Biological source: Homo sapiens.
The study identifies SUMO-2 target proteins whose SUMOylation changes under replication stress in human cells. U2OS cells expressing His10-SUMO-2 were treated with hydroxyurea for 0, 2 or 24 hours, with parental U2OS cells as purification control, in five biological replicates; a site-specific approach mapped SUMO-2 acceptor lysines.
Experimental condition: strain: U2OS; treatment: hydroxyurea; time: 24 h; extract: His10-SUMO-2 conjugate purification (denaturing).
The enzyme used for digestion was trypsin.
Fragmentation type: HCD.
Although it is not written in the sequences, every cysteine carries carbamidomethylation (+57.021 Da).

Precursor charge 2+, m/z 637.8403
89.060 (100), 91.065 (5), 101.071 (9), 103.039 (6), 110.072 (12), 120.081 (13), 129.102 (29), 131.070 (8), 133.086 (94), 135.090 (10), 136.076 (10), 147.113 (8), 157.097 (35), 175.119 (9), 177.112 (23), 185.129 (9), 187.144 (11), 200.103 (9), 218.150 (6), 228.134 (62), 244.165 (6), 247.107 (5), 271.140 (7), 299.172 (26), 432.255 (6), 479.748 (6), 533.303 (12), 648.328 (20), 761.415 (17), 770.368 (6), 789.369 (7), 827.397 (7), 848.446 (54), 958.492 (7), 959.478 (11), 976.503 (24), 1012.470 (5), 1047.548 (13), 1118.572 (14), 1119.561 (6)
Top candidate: (carb)-LAAQSLDTSGLR
Match confidence: 0.99
Precursor error: +2.7 ppm
Explained intensity: 51%
Cleavages seen: 9 of 11
Species: Homo sapiens
Explained peaks:
m/z 101.071: immonium Q
m/z 129.102: a1+
m/z 157.097: b1+
m/z 175.119: y1+
m/z 200.103: AQ internal
m/z 228.134: b2+
m/z 271.140: AAQ internal
m/z 299.172: b3+
m/z 432.255: y4+
m/z 479.748: y9-H2O++
m/z 533.303: y5+
m/z 648.328: y6+
m/z 761.415: y7+
m/z 848.446: y8+
m/z 958.492: y9-H2O+
m/z 959.478: y9-NH3+
m/z 976.503: y9+
m/z 1047.548: y10+
m/z 1118.572: y11+